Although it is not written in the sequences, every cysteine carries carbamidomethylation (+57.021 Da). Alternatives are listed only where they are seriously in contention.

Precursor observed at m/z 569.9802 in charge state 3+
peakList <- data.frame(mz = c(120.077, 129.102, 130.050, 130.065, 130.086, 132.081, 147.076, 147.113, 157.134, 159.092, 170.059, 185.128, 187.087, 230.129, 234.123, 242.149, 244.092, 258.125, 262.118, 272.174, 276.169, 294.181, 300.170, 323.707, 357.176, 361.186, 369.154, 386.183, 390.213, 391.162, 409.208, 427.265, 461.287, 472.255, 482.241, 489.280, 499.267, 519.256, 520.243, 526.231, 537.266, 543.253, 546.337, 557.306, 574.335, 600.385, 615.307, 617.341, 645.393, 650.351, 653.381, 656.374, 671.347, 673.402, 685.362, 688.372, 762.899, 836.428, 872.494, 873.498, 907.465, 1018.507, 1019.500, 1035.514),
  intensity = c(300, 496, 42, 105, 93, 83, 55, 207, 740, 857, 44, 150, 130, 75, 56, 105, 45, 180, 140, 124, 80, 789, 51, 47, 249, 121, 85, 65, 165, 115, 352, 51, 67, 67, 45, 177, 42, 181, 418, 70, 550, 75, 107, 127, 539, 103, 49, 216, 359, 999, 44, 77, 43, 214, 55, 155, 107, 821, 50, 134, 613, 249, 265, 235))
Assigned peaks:
| m/z | ion |
|---|---|
| 147.11 | y1 +K |
| 294.18 | y2 +F |
| 409.21 | y3 +D |
| 537.27 | y4 +Q |
| 650.35 | y5 +L |
| 836.43 | y6 +W |
| 907.47 | y7 +A |
| 1035.51 | y8 +Q |
| 185.13 | b2 +AI |
| 427.27 | b4 +KN |
| 574.34 | b5 +F |
| 673.40 | b6 +V |
| 872.49 | b8 +QA |
| 129.10 | y1-H2O |
| 130.09 | y1-NH3 |
| 276.17 | y2-H2O |
| 519.26 | y4-H2O |
| 520.24 | y4-NH3 |
| 1018.51 | y8-NH3 |
| 557.31 | b5-NH3 |
| 656.37 | b6-NH3 |
| 157.13 | a2 |
| 546.34 | a5 |
| 230.13 | AW-CO internal |
| 234.12 | NF-CO internal |
| 242.15 | LQ internal |
| 244.09 | QD internal |
| 258.13 | AW internal |
| 262.12 | NF internal |
| 272.17 | WL-CO internal |
| 300.17 | WL internal |
| 357.18 | LQD internal |
| 361.19 | NFV internal |
| 386.18 | QAW internal |
| 390.21 | KNF internal |
| 391.16 | QDF internal |
| 489.28 | KNFV internal |
| 499.27 | QAWL internal |
| 543.25 | WLQD internal |
| 159.09 | immonium W |
Proposed peptides: {"AIKNFVQAWLQDFK": "99%"}
Modified residues: none
Bonds covered: 11 of 13
Protein: Uncharacterized protein (SMACR_01511, A0A8S8ZJU7)
Residues the ladder does not order: A1-I2, K3-N4

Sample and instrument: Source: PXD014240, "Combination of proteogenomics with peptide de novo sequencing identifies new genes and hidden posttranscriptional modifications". Source organism: Sordaria macrospora. Sample details: strain: R19027 (wild type); genotype: wild type; genome: PRJNA391581; material: mycelium; time: 7 days; medium: BMM liquid medium; method: trypsin digestion, pH 8. For digestion, trypsin was used.